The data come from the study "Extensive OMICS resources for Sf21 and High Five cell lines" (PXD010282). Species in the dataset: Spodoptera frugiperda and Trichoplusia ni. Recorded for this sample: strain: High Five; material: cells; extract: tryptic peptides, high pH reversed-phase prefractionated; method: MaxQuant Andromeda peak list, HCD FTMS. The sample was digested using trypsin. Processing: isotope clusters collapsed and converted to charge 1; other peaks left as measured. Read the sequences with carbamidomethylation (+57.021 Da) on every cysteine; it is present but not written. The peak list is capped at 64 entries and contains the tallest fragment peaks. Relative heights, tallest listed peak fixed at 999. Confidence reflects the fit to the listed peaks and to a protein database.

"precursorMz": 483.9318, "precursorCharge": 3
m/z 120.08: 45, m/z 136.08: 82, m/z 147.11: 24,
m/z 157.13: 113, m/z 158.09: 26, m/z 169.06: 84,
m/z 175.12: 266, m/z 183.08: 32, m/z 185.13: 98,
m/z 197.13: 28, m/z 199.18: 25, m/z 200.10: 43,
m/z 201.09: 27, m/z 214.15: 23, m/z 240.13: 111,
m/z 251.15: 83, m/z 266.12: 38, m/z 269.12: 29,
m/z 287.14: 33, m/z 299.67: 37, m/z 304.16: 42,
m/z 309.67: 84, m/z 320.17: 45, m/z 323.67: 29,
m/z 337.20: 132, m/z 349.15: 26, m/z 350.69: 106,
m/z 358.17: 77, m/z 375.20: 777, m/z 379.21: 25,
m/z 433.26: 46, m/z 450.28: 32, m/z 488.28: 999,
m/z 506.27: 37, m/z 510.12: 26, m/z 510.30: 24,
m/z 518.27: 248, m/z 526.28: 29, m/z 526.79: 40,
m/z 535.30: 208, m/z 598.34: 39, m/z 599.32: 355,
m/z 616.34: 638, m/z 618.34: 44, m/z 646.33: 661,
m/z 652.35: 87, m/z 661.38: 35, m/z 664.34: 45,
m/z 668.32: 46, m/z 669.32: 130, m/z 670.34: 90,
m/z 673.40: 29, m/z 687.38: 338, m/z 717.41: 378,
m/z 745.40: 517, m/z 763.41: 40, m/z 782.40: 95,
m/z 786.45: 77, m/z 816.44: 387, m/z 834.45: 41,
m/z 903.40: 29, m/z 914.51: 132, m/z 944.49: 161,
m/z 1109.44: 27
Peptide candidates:
  EGVLHQVAQLAER, secure
Modifications: none
Error: -0.0 ppm
Matched intensity: 76%
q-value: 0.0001
Precursor neutral mass: 1448.774 Da
Residues the ladder does not order: E1-L4
Peaks accounted for:
m/z 120.08: 45 (?), m/z 136.08: 82 (?), m/z 147.11: 24 (?),
m/z 157.13: 113 (LA-CO internal), m/z 158.09: 26 (y1-NH3), m/z 169.06: 84 (b2-H2O),
m/z 175.12: 266 (y1), m/z 183.08: 32 (AE-H2O internal), m/z 185.13: 98 (LA internal),
m/z 197.13: 28 (?), m/z 199.18: 25 (?), m/z 200.10: 43 (AQ internal),
m/z 201.09: 27 (AE internal), m/z 214.15: 23 (?), m/z 240.13: 111 (?),
m/z 251.15: 83 (LH internal), m/z 266.12: 38 (HQ internal), m/z 269.12: 29 (?),
m/z 287.14: 33 (y2-NH3), m/z 299.67: 37 (y5-H2O^2), m/z 304.16: 42 (y2),
m/z 309.67: 84 (?), m/z 320.17: 45 (?), m/z 323.67: 29 (b6-H2O^2),
m/z 337.20: 132 (?), m/z 349.15: 26 (?), m/z 350.69: 106 (?),
m/z 358.17: 77 (y3-NH3), m/z 375.20: 777 (y3), m/z 379.21: 25 (?),
m/z 433.26: 46 (?), m/z 450.28: 32 (?), m/z 488.28: 999 (y4),
m/z 506.27: 37 (?), m/z 510.12: 26 (?), m/z 510.30: 24 (?),
m/z 518.27: 248 (b5-H2O), m/z 526.28: 29 (y9^2), m/z 526.79: 40 (?),
m/z 535.30: 208 (?), m/z 598.34: 39 (y5-H2O), m/z 599.32: 355 (y5-NH3),
m/z 616.34: 638 (y5), m/z 618.34: 44 (?), m/z 646.33: 661 (b6-H2O),
m/z 652.35: 87 (?), m/z 661.38: 35 (?), m/z 664.34: 45 (b6),
m/z 668.32: 46 (?), m/z 669.32: 130 (?), m/z 670.34: 90 (y6-NH3),
m/z 673.40: 29 (?), m/z 687.38: 338 (y6), m/z 717.41: 378 (?),
m/z 745.40: 517 (b7-H2O), m/z 763.41: 40 (b7), m/z 782.40: 95 (?),
m/z 786.45: 77 (y7), m/z 816.44: 387 (b8-H2O), m/z 834.45: 41 (b8),
m/z 903.40: 29 (?), m/z 914.51: 132 (y8), m/z 944.49: 161 (b9-H2O),
m/z 1109.44: 27 (?)